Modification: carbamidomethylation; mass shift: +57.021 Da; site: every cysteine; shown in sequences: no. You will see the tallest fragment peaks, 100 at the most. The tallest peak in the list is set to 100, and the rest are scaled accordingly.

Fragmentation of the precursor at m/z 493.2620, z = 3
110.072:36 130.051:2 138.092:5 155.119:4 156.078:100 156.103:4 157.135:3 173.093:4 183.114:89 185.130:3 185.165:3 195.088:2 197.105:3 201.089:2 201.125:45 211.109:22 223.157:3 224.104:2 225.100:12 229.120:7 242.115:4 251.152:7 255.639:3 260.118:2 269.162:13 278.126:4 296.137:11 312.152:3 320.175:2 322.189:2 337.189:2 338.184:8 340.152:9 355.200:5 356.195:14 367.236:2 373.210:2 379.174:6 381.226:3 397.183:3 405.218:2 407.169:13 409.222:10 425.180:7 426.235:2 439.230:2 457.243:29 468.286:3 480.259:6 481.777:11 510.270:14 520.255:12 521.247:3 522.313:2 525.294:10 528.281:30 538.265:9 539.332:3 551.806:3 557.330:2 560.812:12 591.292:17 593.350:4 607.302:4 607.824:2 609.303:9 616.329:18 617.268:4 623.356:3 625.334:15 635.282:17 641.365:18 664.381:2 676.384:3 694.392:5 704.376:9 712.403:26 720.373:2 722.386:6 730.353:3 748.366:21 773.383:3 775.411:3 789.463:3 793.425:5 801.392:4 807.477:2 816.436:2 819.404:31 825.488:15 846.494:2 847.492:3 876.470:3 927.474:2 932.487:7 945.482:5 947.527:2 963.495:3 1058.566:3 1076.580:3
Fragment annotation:
* 110.07 = imm. H
* 156.08 = y1
* 157.14 = internal LA-CO
* 173.09 = internal AT
* 185.13 = internal LA
* 197.11 = internal SH-CO
* 201.09 = internal EA
* 201.13 = a2
* 211.11 = b2-H2O
* 225.10 = internal SH
* 229.12 = b2
* 251.15 = y2-H2O
* 255.64 = y5-H2O²⁺
* 269.16 = y2
* 278.13 = internal ASH-H2O
* 296.14 = internal ASH
* 322.19 = internal HLA
* 338.18 = y3-H2O
* 340.15 = b3-H2O
* 356.20 = y3
* 373.21 = internal LATS
* 409.22 = internal ASHL
* 425.18 = internal EASH
* 439.23 = y4-H2O
* 457.24 = y4
* 481.78 = y9²⁺
* 510.27 = y5-H2O
* 525.29 = y10²⁺
* 528.28 = y5
* 551.81 = y11-H2O²⁺
* 560.81 = y11²⁺
* 616.33 = y12-H2O²⁺
* 623.36 = y6-H2O
* 625.33 = y12²⁺
* 635.28 = b6-H2O
* 641.37 = y6
* 694.39 = y7-H2O
* 712.40 = y7
* 748.37 = b7-H2O
* 807.48 = y8-H2O
* 819.40 = b8-H2O
* 825.49 = y8
* 932.49 = b9-H2O
Shortlist:
1. EVEASHLALATSIH, probability 0.99
Elemental formula: C64H104N18O22
Calculated monoisotopic mass: 1476.7573 Da
Precursor mass error: +4.7 ppm
From protein: TNF receptor-associated factor 1 (TRAF1, Q13077)
Residues: 207-220

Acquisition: The sample material stems from Homo sapiens. Fragmented by HCD.